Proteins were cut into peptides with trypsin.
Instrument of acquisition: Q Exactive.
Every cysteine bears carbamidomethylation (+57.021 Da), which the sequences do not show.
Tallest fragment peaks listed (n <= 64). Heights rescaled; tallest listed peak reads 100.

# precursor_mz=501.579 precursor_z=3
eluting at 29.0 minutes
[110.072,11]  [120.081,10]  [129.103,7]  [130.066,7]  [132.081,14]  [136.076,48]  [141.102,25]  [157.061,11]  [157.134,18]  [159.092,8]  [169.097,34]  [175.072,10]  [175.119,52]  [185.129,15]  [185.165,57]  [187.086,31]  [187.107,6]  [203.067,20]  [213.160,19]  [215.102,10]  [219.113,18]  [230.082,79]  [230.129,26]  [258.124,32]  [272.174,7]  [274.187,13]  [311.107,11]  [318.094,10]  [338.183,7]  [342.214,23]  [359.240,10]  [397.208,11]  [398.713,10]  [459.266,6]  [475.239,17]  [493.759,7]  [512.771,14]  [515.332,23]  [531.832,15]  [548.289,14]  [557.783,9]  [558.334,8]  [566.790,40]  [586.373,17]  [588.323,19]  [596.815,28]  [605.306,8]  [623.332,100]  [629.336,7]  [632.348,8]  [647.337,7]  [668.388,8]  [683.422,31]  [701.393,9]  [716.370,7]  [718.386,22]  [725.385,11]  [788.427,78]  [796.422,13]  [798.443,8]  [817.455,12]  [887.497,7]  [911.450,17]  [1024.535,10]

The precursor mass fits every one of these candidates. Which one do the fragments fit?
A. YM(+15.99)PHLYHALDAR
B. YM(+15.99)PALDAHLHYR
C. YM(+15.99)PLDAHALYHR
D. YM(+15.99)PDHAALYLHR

Chosen: B (YM(+15.99)PALDAHLHYR). Matched b and y fragment ions: 4 for A, 13 for B, 8 for C and 5 for D.

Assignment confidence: 99%
Ions assigned:
110.072: imm H
136.076: imm Y
175.119: y1
311.107: b2
338.183: y2
397.208: int. PALD
398.713: y6^2+
475.239: y3
512.771: y8^2+
548.289: y9^2+
588.323: y4
596.815: y10^2+
605.306: int. PALDAH
725.385: y5
796.422: y6
911.450: y7
1024.535: y8